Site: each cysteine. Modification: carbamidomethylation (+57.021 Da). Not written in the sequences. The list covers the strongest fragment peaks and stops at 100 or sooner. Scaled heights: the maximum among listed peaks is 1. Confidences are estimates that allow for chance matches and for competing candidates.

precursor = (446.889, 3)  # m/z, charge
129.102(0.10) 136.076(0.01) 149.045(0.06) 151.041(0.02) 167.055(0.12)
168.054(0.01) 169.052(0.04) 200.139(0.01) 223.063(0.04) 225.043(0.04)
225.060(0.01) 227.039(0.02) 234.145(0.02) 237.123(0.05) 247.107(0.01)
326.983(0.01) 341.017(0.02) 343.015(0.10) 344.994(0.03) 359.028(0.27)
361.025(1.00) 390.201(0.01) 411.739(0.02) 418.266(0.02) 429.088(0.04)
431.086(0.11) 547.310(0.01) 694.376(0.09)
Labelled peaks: 136.08 imm(Y)
Interpretation: EYATAEKEEIR
Posterior probability: 0.60
Not ruled out: none close
Observed mass: 1337.645 Da

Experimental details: Source organism: Phaffia rhodozyma. Experimental condition: strain: CBS 6938; material: cells; time: 12 h culture; extract: K-ε-GG ubiquitin remnant peptide enrichment. Protein cleavage by trypsin. Tandem mass spectra were obtained on Q Exactive HF-X by means of HCD fragmentation.